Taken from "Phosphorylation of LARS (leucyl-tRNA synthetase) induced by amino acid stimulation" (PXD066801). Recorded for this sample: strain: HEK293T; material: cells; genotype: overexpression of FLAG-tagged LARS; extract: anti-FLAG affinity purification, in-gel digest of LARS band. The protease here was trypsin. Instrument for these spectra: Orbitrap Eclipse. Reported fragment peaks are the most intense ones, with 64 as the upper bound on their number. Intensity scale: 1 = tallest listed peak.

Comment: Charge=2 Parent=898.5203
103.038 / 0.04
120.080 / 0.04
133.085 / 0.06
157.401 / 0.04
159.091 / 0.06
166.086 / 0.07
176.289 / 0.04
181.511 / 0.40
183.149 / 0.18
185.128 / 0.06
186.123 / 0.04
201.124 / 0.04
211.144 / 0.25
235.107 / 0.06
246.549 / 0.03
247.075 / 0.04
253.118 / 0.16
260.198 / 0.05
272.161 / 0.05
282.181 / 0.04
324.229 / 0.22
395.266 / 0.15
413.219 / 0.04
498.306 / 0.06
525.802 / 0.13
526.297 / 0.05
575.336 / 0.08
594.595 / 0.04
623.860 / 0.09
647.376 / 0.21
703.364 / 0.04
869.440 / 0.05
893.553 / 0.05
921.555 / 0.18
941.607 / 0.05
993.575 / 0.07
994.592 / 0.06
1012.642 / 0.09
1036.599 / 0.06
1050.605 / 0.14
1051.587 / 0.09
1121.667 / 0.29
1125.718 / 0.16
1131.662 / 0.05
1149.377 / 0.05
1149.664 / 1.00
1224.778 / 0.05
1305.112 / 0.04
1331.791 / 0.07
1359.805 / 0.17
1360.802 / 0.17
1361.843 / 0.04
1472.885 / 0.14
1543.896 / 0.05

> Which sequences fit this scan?
IDLRPVLGEGVPILASF
How sure: very strong

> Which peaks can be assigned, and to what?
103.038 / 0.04 none
120.080 / 0.04 F immonium
133.085 / 0.06 none
157.401 / 0.04 none
159.091 / 0.06 none
166.086 / 0.07 y1
176.289 / 0.04 none
181.511 / 0.40 none
183.149 / 0.18 internal PI-CO
185.128 / 0.06 internal LA
186.123 / 0.04 none
201.124 / 0.04 a2
211.144 / 0.25 internal PI
235.107 / 0.06 y2-H2O
246.549 / 0.03 none
247.075 / 0.04 none
253.118 / 0.16 y2
260.198 / 0.05 none
272.161 / 0.05 internal LAS
282.181 / 0.04 none
324.229 / 0.22 internal PIL
395.266 / 0.15 internal PILA
413.219 / 0.04 none
498.306 / 0.06 b4
525.802 / 0.13 b10++
526.297 / 0.05 none
575.336 / 0.08 b11++
594.595 / 0.04 none
623.860 / 0.09 b12++
647.376 / 0.21 y6
703.364 / 0.04 none
869.440 / 0.05 none
893.553 / 0.05 none
921.555 / 0.18 none
941.607 / 0.05 none
993.575 / 0.07 b9
994.592 / 0.06 none
1012.642 / 0.09 none
1036.599 / 0.06 none
1050.605 / 0.14 b10
1051.587 / 0.09 none
1121.667 / 0.29 a11
1125.718 / 0.16 none
1131.662 / 0.05 b11-H2O
1149.377 / 0.05 none
1149.664 / 1.00 b11
1224.778 / 0.05 none
1305.112 / 0.04 none
1331.791 / 0.07 none
1359.805 / 0.17 b13
1360.802 / 0.17 b13 iso1
1361.843 / 0.04 none
1472.885 / 0.14 b14
1543.896 / 0.05 none

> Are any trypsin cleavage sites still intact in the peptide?
The peptide contains none.

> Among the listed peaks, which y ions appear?
y1, y2 and y6.

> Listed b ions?
b4, b9, b10, b11, b12, b13 and b14.